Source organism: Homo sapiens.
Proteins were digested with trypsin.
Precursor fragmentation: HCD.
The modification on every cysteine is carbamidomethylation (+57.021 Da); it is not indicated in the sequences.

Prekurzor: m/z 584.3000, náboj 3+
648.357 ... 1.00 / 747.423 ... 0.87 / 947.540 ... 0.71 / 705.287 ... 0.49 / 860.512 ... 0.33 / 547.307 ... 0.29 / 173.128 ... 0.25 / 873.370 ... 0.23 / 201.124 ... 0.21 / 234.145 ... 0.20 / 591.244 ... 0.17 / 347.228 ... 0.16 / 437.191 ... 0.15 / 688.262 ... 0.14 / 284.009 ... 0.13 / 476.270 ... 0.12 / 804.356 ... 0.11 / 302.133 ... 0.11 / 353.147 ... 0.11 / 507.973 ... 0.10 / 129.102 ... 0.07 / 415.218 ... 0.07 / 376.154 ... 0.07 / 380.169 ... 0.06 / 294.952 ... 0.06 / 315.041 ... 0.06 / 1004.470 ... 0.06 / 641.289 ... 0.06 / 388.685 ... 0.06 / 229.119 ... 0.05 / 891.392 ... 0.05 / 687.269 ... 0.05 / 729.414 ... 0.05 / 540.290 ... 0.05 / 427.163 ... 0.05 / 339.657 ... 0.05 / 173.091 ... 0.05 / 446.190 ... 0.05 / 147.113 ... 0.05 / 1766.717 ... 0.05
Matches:
* LDM[Oxidation]SQNVSLVTAELSK | 99%
Chemical formula: C73H127N19O28S
Theoretical neutral mass: 1749.8819 Da
Share of listed intensity explained: 82%
Source protein: Equilibrative nucleoside transporter 1 (SLC29A1, Q99808)
Taxon: Homo sapiens
Precursor neutral mass: 1749.878 Da
Fragment assignments: 147.113 [y1], 234.145 [y2], 347.228 [y3], 476.270 [y4], 547.307 [y5], 648.357 [y6], 747.423 [y7], 860.512 [y8], 947.540 [y9], 229.119 [b2], 376.154 [b3], 591.244 [b5], 705.287 [b6], 804.356 [b7], 891.392 [b8], 1004.470 [b9], 129.102 [y1-H2O], 729.414 [y7-H2O], 641.289 [b6-CH4SO], 688.262 [b6-NH3], 873.370 [b8-H2O], 201.124 [a2], 173.091 [internal TA], 302.133 [internal TAE], 415.218 [internal TAEL]